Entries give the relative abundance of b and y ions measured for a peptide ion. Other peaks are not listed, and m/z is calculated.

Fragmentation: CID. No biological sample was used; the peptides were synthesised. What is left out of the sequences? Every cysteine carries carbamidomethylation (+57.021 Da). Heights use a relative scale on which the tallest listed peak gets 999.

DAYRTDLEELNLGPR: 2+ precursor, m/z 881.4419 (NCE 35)
272.172 20 y2
329.193 20 y3
399.727 10 y7²⁺
442.277 10 y4
506.236 20 b4
547.243 10 b9²⁺
556.320 20 y5
578.304 20 y10²⁺
603.786 30 b10²⁺
607.283 40 b5
628.828 20 y11²⁺
660.807 20 b11²⁺
669.404 70 y6
706.878 40 y12²⁺
717.349 30 b12²⁺
722.310 130 b6
745.860 100 b13²⁺
788.410 50 y13²⁺
794.386 70 b14²⁺
798.447 90 y7
823.928 999 y14²⁺
835.394 70 b7
927.489 60 y8
964.437 70 b8
1040.573 190 y9
1093.480 50 b9
1155.600 40 y10
1206.564 20 b10
1256.648 70 y11
1320.607 20 b11
1433.691 10 b12
1490.712 20 b13
1587.765 30 b14

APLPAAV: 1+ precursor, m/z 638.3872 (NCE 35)
260.160 10 y3
282.181 40 b3
357.213 999 y4
379.234 40 b4
450.271 120 b5
470.297 160 y5
521.308 509 b6
567.350 50 y6

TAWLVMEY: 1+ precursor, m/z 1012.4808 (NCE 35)
359.171 40 b3
442.164 20 y3
472.255 140 b4
541.233 30 y4
571.324 360 b5
654.317 30 y5
702.364 380 b6
831.407 999 b7
840.396 160 y6

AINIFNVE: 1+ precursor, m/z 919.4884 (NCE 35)
299.171 20 b3
412.255 50 b4
508.240 60 y4
559.324 90 b5
621.324 30 y5
673.367 140 b6
735.367 40 y6
772.435 999 b7

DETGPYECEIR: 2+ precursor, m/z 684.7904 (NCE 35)
245.077 60 b2
288.203 60 y2
346.124 70 b3
403.146 40 b4
417.246 30 y3
483.721 230 y7²⁺
512.232 140 y8²⁺
562.756 999 y9²⁺
577.276 210 y4
627.277 30 y10²⁺
663.262 40 b6
706.319 130 y5
792.305 90 b7
869.382 40 y6
952.335 20 b8
966.435 350 y7
1023.456 380 y8
1081.378 20 b9
1124.504 90 y9
1194.462 50 b10

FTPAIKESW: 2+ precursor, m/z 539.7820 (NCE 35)
205.097 50 y1
249.123 190 b2
415.724 999 y7²⁺
530.297 80 b5
549.267 20 y4
662.351 20 y5
733.388 10 y6
830.441 559 y7
874.467 40 b8

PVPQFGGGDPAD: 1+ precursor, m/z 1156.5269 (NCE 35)
569.308 90 b5
588.226 20 y7
626.330 30 b6
683.351 30 b7
735.294 60 y8
740.373 60 b8
855.400 999 b9
960.406 310 y10
1023.489 180 b11